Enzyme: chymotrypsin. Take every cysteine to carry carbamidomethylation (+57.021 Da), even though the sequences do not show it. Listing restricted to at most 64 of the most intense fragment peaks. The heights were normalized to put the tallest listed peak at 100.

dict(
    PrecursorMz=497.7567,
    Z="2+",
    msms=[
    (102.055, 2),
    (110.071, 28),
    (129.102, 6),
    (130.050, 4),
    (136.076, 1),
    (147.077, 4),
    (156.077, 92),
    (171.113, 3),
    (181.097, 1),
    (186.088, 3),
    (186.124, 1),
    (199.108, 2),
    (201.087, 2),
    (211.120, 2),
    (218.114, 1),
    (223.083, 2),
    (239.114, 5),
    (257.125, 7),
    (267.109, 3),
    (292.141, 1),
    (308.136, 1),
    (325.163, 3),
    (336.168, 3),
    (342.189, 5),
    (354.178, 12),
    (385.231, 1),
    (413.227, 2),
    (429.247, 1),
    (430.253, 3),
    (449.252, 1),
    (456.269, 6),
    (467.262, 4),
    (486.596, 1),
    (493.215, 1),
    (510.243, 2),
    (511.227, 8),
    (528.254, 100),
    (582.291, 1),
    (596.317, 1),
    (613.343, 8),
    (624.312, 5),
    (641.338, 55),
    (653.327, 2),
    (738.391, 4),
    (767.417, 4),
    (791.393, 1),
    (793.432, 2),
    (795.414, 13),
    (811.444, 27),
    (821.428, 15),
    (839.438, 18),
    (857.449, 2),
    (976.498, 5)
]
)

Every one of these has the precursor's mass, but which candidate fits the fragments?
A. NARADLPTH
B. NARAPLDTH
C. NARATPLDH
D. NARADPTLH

Answer A: NARADLPTH. Number of matched b and y ions: 13 for A, 9 for B, 7 for C and 9 for D.

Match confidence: 0.99
Annotation: b5 at 528.254, y1 at 156.077, b6 at 641.338, imm. H at 110.071, a8 at 811.444, b8 at 839.438, b8-H2O at 821.428, y3 at 354.178, b5-NH3 at 511.227, a6 at 613.343, y2 at 257.125, b3 at 342.189, b6-NH3 at 624.312, y2-H2O at 239.114, b7 at 738.391, y4 at 467.262, b3-NH3 at 325.163, y3-H2O at 336.168, b2 at 186.088, int. PT-CO at 171.113, int. PT at 199.108, y6 at 653.327, b4 at 413.227, b5-H2O at 510.243, y5 at 582.291, y4-H2O at 449.252, a4 at 385.231, int. PT-H2O at 181.097